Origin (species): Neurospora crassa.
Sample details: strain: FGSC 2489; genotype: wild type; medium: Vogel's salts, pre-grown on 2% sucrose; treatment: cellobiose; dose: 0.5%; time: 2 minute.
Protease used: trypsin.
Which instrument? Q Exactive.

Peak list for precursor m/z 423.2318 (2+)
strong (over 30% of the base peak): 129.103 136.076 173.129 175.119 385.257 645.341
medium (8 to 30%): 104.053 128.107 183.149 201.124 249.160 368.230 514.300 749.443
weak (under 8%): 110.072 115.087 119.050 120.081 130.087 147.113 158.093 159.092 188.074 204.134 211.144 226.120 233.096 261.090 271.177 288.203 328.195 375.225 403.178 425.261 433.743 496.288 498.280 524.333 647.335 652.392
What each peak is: 175.119: y1 | 288.203: y2 | 385.257: y3 | 514.300: y4 | 645.341: y5 | 201.124: b2 | 158.093: y1-NH3 | 271.177: y2-NH3 | 368.230: y3-NH3 | 496.288: y4-H2O | 173.129: a2 | 183.149: int(PI-CO) | 211.144: int(PI) | 233.096: int(ME-CO) | 261.090: int(ME) | 104.053: imm(M)
ID: SIMEPIR (99%)
Modifications: none | Molecular formula: C36H64N10O11S | Calculated mass: 844.4477 Da | Precursor error: +1.6 ppm | Cleavages seen: 5 of 6 | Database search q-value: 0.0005 | Observed mass: 844.449 Da